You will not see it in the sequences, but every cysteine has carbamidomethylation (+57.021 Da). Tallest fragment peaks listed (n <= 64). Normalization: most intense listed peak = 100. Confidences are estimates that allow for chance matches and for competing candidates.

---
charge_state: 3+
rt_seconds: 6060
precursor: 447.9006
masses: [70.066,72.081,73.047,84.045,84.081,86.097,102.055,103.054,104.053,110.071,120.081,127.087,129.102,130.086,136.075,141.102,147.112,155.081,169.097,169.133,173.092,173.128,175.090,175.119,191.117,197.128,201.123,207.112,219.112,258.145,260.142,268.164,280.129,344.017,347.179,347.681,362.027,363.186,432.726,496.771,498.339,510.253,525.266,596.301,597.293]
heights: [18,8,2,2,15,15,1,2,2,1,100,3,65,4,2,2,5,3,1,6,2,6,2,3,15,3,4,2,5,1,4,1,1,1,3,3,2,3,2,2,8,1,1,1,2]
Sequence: FAMKPGLSFSEK [99%]
Modifications: none
Calculated mass: 1340.6799 Da
Precursor error: +0.1 ppm
Intensity explained: 85%
Bonds covered: 7 of 11
Residues whose order the peaks leave open: F1-A2, P5-L7, S10-E11
Marked peaks: 70.066 (P immonium); 84.045 (E-H2O immonium); 84.081 (K-NH3 immonium); 86.097 (L/I immonium); 102.055 (E immonium); 104.053 (M immonium); 120.081 (F immonium); 127.087 (int PG-CO); 129.102 (y1-H2O); 130.086 (y1-NH3); 147.112 (y1); 155.081 (int PG); 173.092 (y3-H2O^2); 173.128 (int LS-CO); 191.117 (a2); 201.123 (int LS); 219.112 (b2); 258.145 (y2-H2O); 260.142 (int MK); 268.164 (int PGL); 347.179 (y6-NH3^2); 363.186 (y3); 432.726 (y8^2); 496.771 (y9^2); 510.253 (y4); 597.293 (y5)

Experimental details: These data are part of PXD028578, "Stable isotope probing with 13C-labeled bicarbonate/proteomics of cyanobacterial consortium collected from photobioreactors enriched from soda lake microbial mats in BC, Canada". Stable isotope probing with 13C-bicarbonate combined with metaproteomics was used to follow carbon transfer from the cyanobacterium Candidatus Phormidium alkaliphilum to heterotrophic members of an alkaliphilic soda-lake consortium. Cultures from a stirred photobioreactor received 2% 13C bicarbonate under a 16:8 h light:dark cycle. Samples were taken initially and at the end of each day and night over two days. Proteins were cut into peptides with trypsin. Data were collected with HCD fragmentation on Q Exactive.